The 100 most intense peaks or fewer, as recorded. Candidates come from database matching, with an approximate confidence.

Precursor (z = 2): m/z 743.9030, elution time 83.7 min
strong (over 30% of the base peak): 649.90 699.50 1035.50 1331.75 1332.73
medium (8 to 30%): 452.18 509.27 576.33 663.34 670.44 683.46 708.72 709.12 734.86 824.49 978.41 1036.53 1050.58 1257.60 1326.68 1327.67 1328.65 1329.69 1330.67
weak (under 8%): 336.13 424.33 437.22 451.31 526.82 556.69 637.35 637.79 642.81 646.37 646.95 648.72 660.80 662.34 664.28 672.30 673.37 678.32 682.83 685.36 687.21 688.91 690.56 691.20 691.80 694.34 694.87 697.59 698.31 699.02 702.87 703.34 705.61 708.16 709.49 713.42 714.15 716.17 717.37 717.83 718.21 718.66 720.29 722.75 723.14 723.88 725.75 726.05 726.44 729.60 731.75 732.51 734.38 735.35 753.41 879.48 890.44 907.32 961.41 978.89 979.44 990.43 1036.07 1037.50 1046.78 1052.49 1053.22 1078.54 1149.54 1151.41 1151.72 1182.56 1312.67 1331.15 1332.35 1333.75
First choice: (tmtpro)-FGPFAPEVYR
Match confidence: firm
Also possible: none found
Theoretical neutral mass: 1485.7941 Da; Precursor error: -1.8 ppm; Bonds covered: 7 of 9; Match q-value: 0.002; Cleavage: one end was not made by the enzyme
Fragment ions: 437.22 y3, 663.34 y5, 734.38 y6, 978.41 y8, 1035.50 y9, 452.18 b1, 509.27 b2, 753.41 b4, 824.49 b5, 1050.58 b7, 1149.54 b8, 1312.67 b9, 717.37 y6-17, 424.33 a1, 734.86 prec-18^2, 664.28 y5 M+1

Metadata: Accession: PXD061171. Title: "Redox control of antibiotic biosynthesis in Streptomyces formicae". Taxonomy: Streptomyces formicae. Recorded for this sample: material: whole-cell biomass; medium: SFM agar; time: 5 days growth. Protease used: trypsin. Fragment spectra were generated by CID and measured on Orbitrap Eclipse. Fragment masses are of low resolution, good to about 0.5 m/z.